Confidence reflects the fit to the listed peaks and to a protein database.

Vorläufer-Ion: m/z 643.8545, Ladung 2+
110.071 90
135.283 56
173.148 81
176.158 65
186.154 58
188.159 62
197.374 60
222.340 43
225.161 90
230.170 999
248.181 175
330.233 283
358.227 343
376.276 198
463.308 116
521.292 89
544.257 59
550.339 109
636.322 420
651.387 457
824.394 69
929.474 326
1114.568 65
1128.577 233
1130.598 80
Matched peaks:
y(1): 376.28
y(2): 463.31
y(3): 550.34
y(4): 651.39
y(6): 929.47
b(1): 358.23
b(2): 521.29
b(3): 636.32
b(5): 824.39
a(1): 330.23
tag ion: 230.17
Possible identities:
1. (tmt)-QYDTSSK(tmt), probability 0.99
PTMs: a TMT 6/10/11-plex tag on the N-terminus and a TMT 6/10/11-plex tag on K7
Molecular formula: C50[13C]8H93N11[15N]2O19
Calculated monoisotopic mass: 1285.6920 Da
Matched intensity: 74%
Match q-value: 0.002
Protein's organism: Homo sapiens
Precursor neutral mass: 1285.694 Da
Stretches of unproven order: none

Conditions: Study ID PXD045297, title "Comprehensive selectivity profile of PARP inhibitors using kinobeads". The sample material stems from Homo sapiens. Recorded for this sample: material: lysate mix of HEK293, K-562, HepG2 cells and placenta; method: kinobeads pull-down, TMT labelled. Protease: trypsin.